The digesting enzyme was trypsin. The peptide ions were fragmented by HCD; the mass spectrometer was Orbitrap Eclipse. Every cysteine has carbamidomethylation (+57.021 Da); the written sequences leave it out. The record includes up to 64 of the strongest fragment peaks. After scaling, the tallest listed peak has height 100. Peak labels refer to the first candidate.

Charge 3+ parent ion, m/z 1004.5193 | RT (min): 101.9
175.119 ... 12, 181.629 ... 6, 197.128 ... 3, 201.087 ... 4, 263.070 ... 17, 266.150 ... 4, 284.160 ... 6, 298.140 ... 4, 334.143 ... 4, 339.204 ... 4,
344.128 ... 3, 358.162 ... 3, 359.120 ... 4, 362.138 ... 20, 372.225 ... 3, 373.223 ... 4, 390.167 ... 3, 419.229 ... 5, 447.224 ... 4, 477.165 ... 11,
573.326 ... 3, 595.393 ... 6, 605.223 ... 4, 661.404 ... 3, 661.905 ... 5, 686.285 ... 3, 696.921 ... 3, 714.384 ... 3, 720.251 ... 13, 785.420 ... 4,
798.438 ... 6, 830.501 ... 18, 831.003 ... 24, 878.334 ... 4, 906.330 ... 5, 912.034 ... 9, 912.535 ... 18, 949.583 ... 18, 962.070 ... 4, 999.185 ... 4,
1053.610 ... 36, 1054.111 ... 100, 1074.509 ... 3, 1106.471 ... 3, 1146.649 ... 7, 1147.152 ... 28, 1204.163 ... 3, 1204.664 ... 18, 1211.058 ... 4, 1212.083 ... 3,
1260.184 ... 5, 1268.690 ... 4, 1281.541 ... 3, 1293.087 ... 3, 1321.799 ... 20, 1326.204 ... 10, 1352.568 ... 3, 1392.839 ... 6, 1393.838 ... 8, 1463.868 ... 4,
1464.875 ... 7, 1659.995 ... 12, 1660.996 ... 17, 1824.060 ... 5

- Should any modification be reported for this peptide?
  Yes, the peptide has oxidation on M1.

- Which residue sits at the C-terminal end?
  R, arginine.

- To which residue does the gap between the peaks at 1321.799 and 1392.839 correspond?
  The distance between the peaks is 71.040, which fits the residue mass of alanine (A), 71.037.

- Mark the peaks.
  y1 175.119, b2 263.070, PSV-H2O internal 266.150, PSV internal 284.160, b3-CH4SO 298.140, a3 334.143, PVAA internal 339.204, b3-H2O 344.128, DQD internal 359.120, b3 362.138, PFK internal 373.223, PSVY internal 447.224, b4 477.165, y5 595.393, b5 605.223, y12^2 661.404, y12^2 M+1 661.905, y13^2 696.921, b6 720.251, y16^2 830.501, y16^2 M+1 831.003, a7 878.334, b7 906.330, y17^2 912.034, y17^2 M+1 912.535, y9 949.583, y20^2 1053.610, y21^2 1146.649, y22^2 1204.163, y12 1321.799, y13 1392.839, y13 M+1 1393.838, y14 1463.868, y14 M+1 1464.875, y16 1659.995, y16 M+1 1660.996

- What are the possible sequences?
  1. M[Oxidation]DVDQDWPSVYPVAAPFKPSAVPLPIR, probability 99%